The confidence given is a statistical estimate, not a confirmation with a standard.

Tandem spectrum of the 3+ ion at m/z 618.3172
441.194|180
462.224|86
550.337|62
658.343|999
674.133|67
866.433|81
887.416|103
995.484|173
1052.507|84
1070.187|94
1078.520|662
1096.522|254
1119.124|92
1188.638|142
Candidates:
  VLTVHGSGDETVPVEDAK	strong, 90%
Mods: none; Elemental formula: C79H129N21O30; Theoretical neutral mass: 1851.9214 Da; Error: +4.5 ppm; Bond coverage: 6 of 17; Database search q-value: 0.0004
Fragment assignments:
441.194|180 "unassigned"
462.224|86 "y4"
550.337|62 "b5"
658.343|999 "y6"
674.133|67 "unassigned"
866.433|81 "b9"
887.416|103 "unassigned"
995.484|173 "b10"
1052.507|84 "unassigned"
1070.187|94 "unassigned"
1078.520|662 "b11-H2O"
1096.522|254 "b11"
1119.124|92 "unassigned"
1188.638|142 "unassigned"

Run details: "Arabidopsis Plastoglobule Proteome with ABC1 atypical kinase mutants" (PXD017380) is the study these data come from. The sample was taken from Arabidopsis thaliana. Recorded for this sample: strain: Col-0; time: 2.5 weeks growth; medium: soil, 16 hour photoperiod. The sample was digested using trypsin. Data acquired on Q Exactive.